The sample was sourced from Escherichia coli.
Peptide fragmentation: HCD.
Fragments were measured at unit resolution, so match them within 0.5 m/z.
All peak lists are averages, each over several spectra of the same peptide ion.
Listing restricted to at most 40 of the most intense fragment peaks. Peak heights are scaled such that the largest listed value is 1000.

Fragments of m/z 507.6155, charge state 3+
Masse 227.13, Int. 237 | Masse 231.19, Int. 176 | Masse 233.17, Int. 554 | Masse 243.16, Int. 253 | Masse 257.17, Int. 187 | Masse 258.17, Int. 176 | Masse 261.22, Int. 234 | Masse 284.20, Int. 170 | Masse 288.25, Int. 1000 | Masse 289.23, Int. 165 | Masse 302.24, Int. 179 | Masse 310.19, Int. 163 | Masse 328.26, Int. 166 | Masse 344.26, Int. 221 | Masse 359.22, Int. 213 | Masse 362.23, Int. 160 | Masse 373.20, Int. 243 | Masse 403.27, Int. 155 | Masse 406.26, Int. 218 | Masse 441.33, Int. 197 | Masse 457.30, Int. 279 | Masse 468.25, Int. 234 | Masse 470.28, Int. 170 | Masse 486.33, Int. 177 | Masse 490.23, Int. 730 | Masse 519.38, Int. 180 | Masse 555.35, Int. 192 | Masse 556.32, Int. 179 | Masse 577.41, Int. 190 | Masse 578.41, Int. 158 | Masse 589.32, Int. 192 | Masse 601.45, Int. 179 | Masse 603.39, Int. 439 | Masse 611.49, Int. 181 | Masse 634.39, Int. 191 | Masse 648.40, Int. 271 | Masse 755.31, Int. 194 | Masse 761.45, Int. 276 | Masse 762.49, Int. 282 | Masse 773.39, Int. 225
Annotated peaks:
  288.25 y2
  403.27 y3
  490.23 y4
  603.39 y5
  261.22 b2
  362.23 b3
  243.16 b2-18
  457.30 b4-18
  233.17 a2
Candidate: FITIIN[Deamidated]NTLSDIR, 0.50 / FITIINN[Deamidated]TLSDIR, 0.45
The doubt is over which residue is modified.
Source protein: Dihydrolipoyllysine-residue acetyltransferase component of pyruvate dehydrogenase complex (aceF, P06959)
Position in protein: 614-626
Species: Escherichia coli